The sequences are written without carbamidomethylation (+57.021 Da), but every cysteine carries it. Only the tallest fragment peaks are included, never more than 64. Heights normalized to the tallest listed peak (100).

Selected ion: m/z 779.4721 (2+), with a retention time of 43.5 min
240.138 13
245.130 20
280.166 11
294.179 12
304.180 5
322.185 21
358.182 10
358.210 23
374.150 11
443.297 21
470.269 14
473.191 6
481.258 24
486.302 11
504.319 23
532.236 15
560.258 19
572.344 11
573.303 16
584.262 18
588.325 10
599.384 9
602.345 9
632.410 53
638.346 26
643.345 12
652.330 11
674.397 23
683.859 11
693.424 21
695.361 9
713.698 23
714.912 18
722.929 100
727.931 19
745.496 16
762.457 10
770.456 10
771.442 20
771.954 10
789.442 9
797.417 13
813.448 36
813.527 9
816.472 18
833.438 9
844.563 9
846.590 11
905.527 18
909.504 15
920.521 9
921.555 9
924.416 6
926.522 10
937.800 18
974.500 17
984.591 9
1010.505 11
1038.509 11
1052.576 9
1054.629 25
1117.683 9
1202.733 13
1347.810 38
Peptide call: IPFINEVLKPLFK
P(correct): 99%
Calculated mass: 1556.9330 Da
Order not fixed by the main ion series: I4-E6, P10-L11, F12-K13
Assignments:
* 294.18 = y2
* 504.32 = y4
* 632.41 = y5
* 745.50 = y6
* 844.56 = y7
* 1347.81 = y11
* 674.40 = y11++
* 722.93 = y12++
* 358.21 = b3
* 813.45 = b7
* 926.52 = b8
* 1054.63 = b9
* 486.30 = y4-H2O
* 909.50 = b8-NH3
* 770.46 = prec-H2O++

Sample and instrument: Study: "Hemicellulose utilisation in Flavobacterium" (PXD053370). Sample from Flavobacterium sp. F52. For digestion, trypsin was used. The peptides were measured on Orbitrap Fusion.